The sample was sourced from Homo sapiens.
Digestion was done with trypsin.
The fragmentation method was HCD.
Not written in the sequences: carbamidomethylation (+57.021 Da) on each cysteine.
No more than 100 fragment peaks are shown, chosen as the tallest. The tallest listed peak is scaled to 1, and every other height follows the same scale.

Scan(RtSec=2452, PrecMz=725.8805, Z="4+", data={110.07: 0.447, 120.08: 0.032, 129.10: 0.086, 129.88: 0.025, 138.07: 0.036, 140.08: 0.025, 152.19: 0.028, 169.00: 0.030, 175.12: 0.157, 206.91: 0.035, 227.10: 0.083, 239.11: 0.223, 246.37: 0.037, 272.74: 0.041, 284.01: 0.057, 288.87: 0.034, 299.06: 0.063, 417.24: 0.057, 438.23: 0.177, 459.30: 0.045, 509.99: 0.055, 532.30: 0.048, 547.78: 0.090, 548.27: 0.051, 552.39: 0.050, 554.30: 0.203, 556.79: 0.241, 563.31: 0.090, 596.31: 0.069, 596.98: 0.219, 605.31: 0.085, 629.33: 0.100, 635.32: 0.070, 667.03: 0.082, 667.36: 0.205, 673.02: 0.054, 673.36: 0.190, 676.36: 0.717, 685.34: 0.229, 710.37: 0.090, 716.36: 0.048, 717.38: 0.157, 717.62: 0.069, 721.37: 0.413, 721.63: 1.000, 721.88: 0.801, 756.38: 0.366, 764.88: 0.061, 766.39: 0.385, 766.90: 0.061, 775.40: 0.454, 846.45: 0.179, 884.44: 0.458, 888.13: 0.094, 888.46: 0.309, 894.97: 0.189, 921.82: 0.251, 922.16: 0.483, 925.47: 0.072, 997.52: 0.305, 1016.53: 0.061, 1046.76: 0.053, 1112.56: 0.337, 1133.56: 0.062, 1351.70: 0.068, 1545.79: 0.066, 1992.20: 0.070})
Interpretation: HTQIRPTMFPPKDPEKLQAMHLER (prob. 99%)
Chemical formula: C128H206N38O35S2
Calculated monoisotopic mass: 2899.4949 Da
Precursor mass error: -0.7 ppm
Explained intensity: 81%
Protein: RNA cytosine C(5)-methyltransferase NSUN2 (NSUN2, Q08J23)
Organism: Homo sapiens
Measured neutral mass: 2899.493 Da
Peak annotations: 110.07 is H immonium; 120.08 is F immonium; 175.12 is y1+; 227.10 is int(PE); 239.11 is b2+; 417.24 is y3+; 438.23 is int(PPKD); 547.78 is b9-H2O++; 548.27 is b9-NH3++; 554.30 is y4+; 556.79 is b9++; 563.31 is y9++; 596.31 is b10-H2O++; 596.98 is y15+++; 605.31 is b10++; 635.32 is b16+++; 667.36 is y11-H2O++; 673.02 is b17+++; 676.36 is y11++; 685.34 is y5+; 721.37 is prec-H2O++++; 721.63 is prec-NH3++++; 721.88 is prec-NH3++++ isotope; 756.38 is y6+; 766.39 is b13-H2O++; 775.40 is b13++; 846.45 is y14++; 884.44 is y7+; 888.13 is y22+++; 894.97 is y15++; 921.82 is y23+++; 922.16 is y23+++ isotope; 997.52 is y8+; 1112.56 is b9+; 1351.70 is y11+